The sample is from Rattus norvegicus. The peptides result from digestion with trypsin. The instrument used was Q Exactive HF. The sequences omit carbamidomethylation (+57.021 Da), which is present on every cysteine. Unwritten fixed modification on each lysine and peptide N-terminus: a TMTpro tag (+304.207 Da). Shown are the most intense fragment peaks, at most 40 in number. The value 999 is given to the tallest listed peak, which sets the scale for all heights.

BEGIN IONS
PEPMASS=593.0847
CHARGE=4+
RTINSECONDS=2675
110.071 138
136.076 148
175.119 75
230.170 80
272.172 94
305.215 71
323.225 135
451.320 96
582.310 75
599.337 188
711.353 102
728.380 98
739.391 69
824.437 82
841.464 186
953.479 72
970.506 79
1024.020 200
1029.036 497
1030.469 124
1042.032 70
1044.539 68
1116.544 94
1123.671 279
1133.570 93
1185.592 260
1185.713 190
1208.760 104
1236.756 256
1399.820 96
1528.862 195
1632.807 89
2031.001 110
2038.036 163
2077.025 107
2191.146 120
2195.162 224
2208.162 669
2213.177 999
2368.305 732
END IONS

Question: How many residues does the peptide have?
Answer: Residues: 15.

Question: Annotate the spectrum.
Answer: y_1 = 175.119 | y_2 = 272.172 | y_5 = 599.337 | y_6 = 728.380 | y_7 = 841.464 | y_8 = 970.506 | y_9 = 1133.570 | y_14 = 1632.807 | b_5 = 1123.671 | b_6 = 1236.756 | b_7 = 1399.820 | b_8 = 1528.862 | y_5-NH3 = 582.310 | y_6-NH3 = 711.353 | y_7-NH3 = 824.437 | y_8-NH3 = 953.479 | y_9-NH3 = 1116.544 | a_6 = 1208.760 | Y immonium = 136.076 | cleaved tag = 305.215

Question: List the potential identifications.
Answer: KSQNGLYEIENGRPR (firm)

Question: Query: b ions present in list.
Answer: b5, b6, b7 and b8.

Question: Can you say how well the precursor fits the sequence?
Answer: The m/z should be 593.0850 in theory, so the error is -0.5 ppm.

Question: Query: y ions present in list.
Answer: y1, y2, y5, y6, y7, y8, y9 and y14.

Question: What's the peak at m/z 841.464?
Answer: m/z 841.464 is labelled y_7, which refers to the last 7 residues (IENGRPR), charge 1+.